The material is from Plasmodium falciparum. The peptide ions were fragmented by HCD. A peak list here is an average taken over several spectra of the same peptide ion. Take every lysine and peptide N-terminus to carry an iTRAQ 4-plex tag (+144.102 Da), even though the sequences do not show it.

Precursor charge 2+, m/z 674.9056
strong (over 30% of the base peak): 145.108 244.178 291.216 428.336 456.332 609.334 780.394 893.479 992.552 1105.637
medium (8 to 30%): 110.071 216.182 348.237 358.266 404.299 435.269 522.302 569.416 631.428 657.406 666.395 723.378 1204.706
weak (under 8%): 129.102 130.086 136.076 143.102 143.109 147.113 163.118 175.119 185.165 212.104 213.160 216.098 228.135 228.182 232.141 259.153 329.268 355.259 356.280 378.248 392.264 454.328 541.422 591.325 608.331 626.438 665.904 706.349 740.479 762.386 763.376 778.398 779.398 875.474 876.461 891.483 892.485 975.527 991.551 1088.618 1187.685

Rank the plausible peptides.
VLVIGNSSSGK
Match probability: 0.99

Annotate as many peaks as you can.
145.108	tag ion
185.165	int LV-CO
213.160	int LV
216.182	a(1)+
244.178	b(1)+
291.216	y(1)+
329.268	a(2)+
348.237	y(2)+
428.336	a(3)+
435.269	y(3)+
456.332	b(3)+
522.302	y(4)+
541.422	a(4)+
569.416	b(4)+
591.325	y(5)-H2O+
609.334	y(5)+
626.438	b(5)+
665.904	precursor-H2O++
666.395	precursor-NH3++
706.349	y(6)-NH3+
723.378	y(6)+
740.479	b(6)+
762.386	y(7)-H2O+
763.376	y(7)-NH3+
780.394	y(7)+
875.474	y(8)-H2O+
876.461	y(8)-NH3+
893.479	y(8)+
975.527	y(9)-NH3+
992.552	y(9)+
1088.618	y(10)-NH3+
1105.637	y(10)+

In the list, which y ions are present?
y1, y2, y3, y4, y5, y6, y7, y8, y9 and y10.

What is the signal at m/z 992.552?
The peak at m/z 992.552 is y(9)+: the last 9 residues (VIGNSSSGK), charge 1+.